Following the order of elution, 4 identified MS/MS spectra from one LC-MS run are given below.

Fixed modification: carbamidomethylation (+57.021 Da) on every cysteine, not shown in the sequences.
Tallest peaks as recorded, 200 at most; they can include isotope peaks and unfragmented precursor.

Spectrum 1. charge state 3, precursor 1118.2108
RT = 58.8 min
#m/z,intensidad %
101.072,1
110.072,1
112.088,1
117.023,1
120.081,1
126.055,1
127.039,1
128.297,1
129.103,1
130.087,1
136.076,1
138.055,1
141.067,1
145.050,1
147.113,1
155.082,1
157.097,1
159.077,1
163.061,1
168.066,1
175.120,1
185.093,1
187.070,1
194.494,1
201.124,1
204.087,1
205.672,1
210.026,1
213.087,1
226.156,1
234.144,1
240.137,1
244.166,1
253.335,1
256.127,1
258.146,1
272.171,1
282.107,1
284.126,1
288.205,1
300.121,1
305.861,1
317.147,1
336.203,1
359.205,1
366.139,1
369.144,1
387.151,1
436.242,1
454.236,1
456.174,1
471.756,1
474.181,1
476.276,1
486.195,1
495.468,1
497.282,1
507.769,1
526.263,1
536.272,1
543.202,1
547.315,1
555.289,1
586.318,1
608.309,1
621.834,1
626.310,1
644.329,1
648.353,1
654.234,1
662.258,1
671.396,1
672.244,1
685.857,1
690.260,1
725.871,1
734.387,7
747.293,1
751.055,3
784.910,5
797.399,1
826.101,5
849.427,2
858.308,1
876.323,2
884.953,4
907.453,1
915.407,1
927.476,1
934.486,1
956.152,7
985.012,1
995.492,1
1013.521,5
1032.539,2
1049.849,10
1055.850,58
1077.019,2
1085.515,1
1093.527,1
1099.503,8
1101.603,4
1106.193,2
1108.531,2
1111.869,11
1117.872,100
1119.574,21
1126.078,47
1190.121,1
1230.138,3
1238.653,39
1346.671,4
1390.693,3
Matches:
1) GEPSDSSSEPKPQGTVAETPGAASAAAAEVGRPSR at M+1 (90%)
Calculated monoisotopic mass: 3350.5975 Da
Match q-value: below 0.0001
Protein: Rhoptry protein ROP9 (BN1205_103560, A0A125YHP1)
Fragment assignments:
- Imm-Q, 101.072
- Imm-R-NH3, 112.088
- internal-VG-CO, 129.103
- internal-PG, 155.082
- internal-VG, 157.097
- a2, 159.077
- y1, 175.120
- internal-PS, 185.093
- b2, 187.070
- internal-TV, 201.124
- internal-PK, 226.156
- internal-GTV-H2O, 240.137
- a3, 256.127
- internal-GTV, 258.146
- internal-PSD-H2O, 282.107
- b3, 284.126
- internal-PSD, 300.121
- y6++, 336.203
- y3, 359.205
- internal-PSDS, 387.151
- y8++, 436.242
- y9++, 471.756
- internal-PSDSS, 474.181
- y12++, 586.318
- y13++, 621.834
- y14-H2O++, 648.353
- y6, 671.396
- y15++, 685.857
- y16-NH3++, 725.871
- y16++, 734.387
- y17++, 784.910
- y18++, 849.427
- b9-H2O, 858.308
- b9, 876.323
- y19++, 884.953
- y20++, 934.486
- y21++, 985.012
- y22++, 1013.521
- y33+++, 1055.850
- parent-H2O+++, 1111.869
- parent+++, 1117.872
- y24++, 1126.078
- y25++, 1190.121
- y26-NH3++, 1230.138
- y26++, 1238.653

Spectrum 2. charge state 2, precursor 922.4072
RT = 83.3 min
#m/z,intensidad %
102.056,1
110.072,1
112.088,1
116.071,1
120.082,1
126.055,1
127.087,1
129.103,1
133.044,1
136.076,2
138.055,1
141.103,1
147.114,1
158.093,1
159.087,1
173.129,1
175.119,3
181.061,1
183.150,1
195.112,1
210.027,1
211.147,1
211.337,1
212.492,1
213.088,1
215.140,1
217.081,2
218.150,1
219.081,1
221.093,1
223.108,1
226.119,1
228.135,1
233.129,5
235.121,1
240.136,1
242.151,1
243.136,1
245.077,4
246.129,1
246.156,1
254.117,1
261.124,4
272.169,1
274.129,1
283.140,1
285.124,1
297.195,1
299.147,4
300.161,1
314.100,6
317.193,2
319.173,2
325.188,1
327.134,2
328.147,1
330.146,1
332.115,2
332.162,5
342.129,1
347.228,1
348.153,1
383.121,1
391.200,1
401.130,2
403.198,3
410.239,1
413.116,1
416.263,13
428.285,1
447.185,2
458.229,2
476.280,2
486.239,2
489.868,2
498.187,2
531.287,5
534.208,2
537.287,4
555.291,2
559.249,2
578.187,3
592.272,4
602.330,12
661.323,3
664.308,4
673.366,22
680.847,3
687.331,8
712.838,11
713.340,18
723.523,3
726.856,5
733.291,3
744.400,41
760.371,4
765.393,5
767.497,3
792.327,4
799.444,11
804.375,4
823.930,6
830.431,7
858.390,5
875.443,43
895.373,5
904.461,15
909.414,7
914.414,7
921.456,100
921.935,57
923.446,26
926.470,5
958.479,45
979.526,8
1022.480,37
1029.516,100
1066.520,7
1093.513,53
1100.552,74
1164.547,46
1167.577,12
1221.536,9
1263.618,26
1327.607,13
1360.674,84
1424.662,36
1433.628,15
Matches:
1) DESSPYAAM(ox)MAAADVAAR at M+1 (99%)
Calculated monoisotopic mass: 1841.7924 Da
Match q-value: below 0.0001
Protein: 40s ribosomal protein S14, putative (BN1205_049265, A0A125YXW4)
Fragment assignments:
- Imm-E, 102.056
- Imm-R-NH3, 112.088
- Imm-Y, 136.076
- y1-NH3, 158.093
- y1, 175.119
- a2, 217.081
- internal-VAA, 242.151
- b2, 245.077
- y2, 246.156
- y3-NH3, 300.161
- b3-H2O, 314.100
- y3, 317.193
- internal-SPY-H2O, 330.146
- b3, 332.115
- internal-PYA, 332.162
- internal-SPY, 348.153
- b4-H2O, 401.130
- internal-PYAA, 403.198
- y4, 416.263
- b5-H2O, 498.187
- y5, 531.287
- y6, 602.330
- y13++, 664.308
- y7, 673.366
- y14++, 712.838
- y14++ M+1, 713.340
- y8, 744.400
- y9, 875.443
- y10-CH4SO, 958.479
- y10, 1022.480
- y11-CH4SO, 1029.516
- y11, 1093.513
- y12-CH4SO, 1100.552
- y12, 1164.547
- y13-CH4SO, 1263.618
- y13, 1327.607
- y14-CH4SO, 1360.674
- y14, 1424.662

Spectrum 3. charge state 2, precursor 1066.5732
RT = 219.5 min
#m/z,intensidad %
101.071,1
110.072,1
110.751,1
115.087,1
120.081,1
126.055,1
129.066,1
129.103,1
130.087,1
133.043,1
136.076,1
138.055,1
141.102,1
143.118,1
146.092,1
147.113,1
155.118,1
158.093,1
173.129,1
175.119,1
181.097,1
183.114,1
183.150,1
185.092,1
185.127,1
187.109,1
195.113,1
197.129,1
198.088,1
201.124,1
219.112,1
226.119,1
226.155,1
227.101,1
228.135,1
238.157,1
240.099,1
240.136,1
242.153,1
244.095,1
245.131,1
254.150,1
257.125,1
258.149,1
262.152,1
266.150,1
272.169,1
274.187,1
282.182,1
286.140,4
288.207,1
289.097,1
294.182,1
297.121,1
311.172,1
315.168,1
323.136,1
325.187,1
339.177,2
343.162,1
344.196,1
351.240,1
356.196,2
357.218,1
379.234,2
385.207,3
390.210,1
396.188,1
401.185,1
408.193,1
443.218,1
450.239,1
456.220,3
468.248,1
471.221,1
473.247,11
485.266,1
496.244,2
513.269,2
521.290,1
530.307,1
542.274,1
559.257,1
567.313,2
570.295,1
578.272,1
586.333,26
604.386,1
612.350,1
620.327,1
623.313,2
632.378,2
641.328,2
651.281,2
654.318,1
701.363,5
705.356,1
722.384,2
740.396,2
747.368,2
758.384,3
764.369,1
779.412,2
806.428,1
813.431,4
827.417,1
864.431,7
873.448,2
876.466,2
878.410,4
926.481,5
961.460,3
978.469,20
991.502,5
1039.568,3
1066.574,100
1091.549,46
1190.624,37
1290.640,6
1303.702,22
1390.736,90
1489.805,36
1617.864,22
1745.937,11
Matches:
1) GLDVQQVSLVINYDLPNSR at M+2 (99%)
Calculated monoisotopic mass: 2129.1117 Da
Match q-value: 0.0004
Protein: RNA helicase (BN1205_077710, B9PLI2)
Fragment assignments:
- Imm-Q, 101.071
- Imm-Y, 136.076
- a2, 143.118
- y1-NH3, 158.093
- internal-SL-CO, 173.129
- y1, 175.119
- internal-SL-H2O, 183.114
- internal-VS, 187.109
- internal-SL, 201.124
- internal-VQ, 228.135
- internal-QQ, 257.125
- a3, 258.149
- y2, 262.152
- b3, 286.140
- internal-QVS, 315.168
- internal-LPN, 325.187
- internal-DVQ, 343.162
- internal-VQQ, 356.196
- b4, 385.207
- y4-NH3, 456.220
- internal-DVQQ, 471.221
- y4, 473.247
- b5-NH3, 496.244
- b5, 513.269
- y5, 586.333
- b6-H2O, 623.313
- b6, 641.328
- y6, 701.363
- b7-H2O, 722.384
- b7, 740.396
- b8, 827.417
- y7, 864.431
- y8, 978.469
- b10, 1039.568
- y9, 1091.549
- y10, 1190.624
- y11, 1303.702
- y12, 1390.736
- y13, 1489.805
- y14, 1617.864
- y15, 1745.937

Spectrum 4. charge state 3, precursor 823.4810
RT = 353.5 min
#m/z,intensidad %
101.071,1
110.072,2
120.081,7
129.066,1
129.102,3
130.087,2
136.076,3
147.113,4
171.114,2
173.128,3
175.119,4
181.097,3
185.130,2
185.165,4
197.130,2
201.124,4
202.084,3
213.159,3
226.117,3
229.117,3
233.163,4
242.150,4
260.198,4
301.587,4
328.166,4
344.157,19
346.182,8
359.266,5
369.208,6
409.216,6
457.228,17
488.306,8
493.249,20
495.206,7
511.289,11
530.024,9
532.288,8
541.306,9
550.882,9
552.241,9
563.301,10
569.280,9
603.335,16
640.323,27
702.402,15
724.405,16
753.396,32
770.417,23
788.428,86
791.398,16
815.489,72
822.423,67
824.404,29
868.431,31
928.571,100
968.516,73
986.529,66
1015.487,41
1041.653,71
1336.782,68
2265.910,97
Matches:
1) KQM(ox)LSIAPTLAQQLLLVDEVLK at M+1 (95%)
Calculated monoisotopic mass: 2466.4131 Da
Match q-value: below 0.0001
Protein: Putative TCP-1 chaperonin (BN1205_009820, B9PVE9)
Fragment assignments:
- Imm-Q, 101.071
- y1-H2O, 129.102
- y1-NH3, 130.087
- y1, 147.113
- internal-LS-CO, 173.128
- internal-IA, 185.130
- internal-LV-CO, 185.165
- internal-LS, 201.124
- internal-LV, 213.159
- internal-EV, 229.117
- internal-QL, 242.150
- y2, 260.198
- y3, 359.266
- internal-LVDE, 457.228
- y4, 488.306
- internal-PTLAQ, 511.289
- b10-H2O++, 541.306
- y5, 603.335
- y6, 702.402
- b14++, 770.417
- b7, 788.428
- y7, 815.489
- y8, 928.571
- b9-H2O, 968.516
- b9, 986.529
- y9, 1041.653

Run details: The study's record names Homo sapiens and Toxoplasma gondii RH. Recorded for this sample: strain: RH AP2XII-1 mAID / AP2XI-2 mAID; material: infected human foreskin fibroblast cells; genotype: AP2XII-1 and AP2XI-2 conditional double knockdown (auxin-inducible degron); treatment: indole-3-acetic acid (AP2 depletion); time: 48 h; medium: DMEM with 10% fetal bovine serum. Enzyme: trypsin. Instrument = Q Exactive HF.